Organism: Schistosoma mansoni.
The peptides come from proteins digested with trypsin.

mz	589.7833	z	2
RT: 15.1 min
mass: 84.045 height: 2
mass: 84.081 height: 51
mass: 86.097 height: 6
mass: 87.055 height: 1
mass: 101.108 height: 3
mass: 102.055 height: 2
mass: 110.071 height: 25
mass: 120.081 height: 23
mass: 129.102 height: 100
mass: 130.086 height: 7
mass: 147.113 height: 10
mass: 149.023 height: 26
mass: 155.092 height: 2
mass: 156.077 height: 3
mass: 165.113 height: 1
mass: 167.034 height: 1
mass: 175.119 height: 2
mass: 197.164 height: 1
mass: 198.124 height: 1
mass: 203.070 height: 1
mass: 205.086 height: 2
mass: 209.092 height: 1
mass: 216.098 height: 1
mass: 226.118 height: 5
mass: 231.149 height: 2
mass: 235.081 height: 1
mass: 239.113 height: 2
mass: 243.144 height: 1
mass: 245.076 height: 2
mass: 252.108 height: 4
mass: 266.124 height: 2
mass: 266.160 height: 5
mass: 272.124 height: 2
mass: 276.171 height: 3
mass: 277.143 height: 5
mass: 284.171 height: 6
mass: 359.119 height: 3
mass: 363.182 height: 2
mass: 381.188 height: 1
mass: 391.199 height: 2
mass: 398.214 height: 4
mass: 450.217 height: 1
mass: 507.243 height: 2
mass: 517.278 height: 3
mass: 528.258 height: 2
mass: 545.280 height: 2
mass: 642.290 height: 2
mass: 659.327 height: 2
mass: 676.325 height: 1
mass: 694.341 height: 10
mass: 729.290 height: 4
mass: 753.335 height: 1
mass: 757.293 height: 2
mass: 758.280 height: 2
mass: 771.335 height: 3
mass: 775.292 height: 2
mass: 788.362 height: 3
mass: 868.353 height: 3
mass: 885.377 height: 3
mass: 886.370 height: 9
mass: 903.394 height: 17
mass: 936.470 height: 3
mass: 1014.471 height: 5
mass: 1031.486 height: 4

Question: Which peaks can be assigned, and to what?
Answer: {"84.05": "E-H2O immonium", "84.08": "K-NH3 immonium", "87.06": "N immonium", "101.11": "K immonium", "102.06": "E immonium", "110.07": "H immonium", "120.08": "F immonium", "129.10": "y1-H2O", "130.09": "y1-NH3", "147.11": "y1", "252.11": "b4-NH3^2", "266.16": "y2-H2O", "276.17": "b2", "284.17": "y2", "359.12": "int DEN", "381.19": "y3-NH3", "391.20": "b3", "398.21": "y3", "507.24": "y8-H2O^2", "528.26": "y4-NH3", "545.28": "y4", "642.29": "y5-NH3", "659.33": "y5", "771.34": "y6-NH3", "788.36": "y6", "885.38": "y7-H2O", "886.37": "y7-NH3", "903.39": "y7", "1014.47": "y8-NH3", "1031.49": "y8"}

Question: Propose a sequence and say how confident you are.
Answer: FKDENFNHK
Confidence: 99%
Runners-up: nothing close

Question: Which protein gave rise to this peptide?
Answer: Peptidyl-prolyl cis-trans isomerase (Q26565), residues 81 to 89.

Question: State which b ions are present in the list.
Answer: b2 and b3.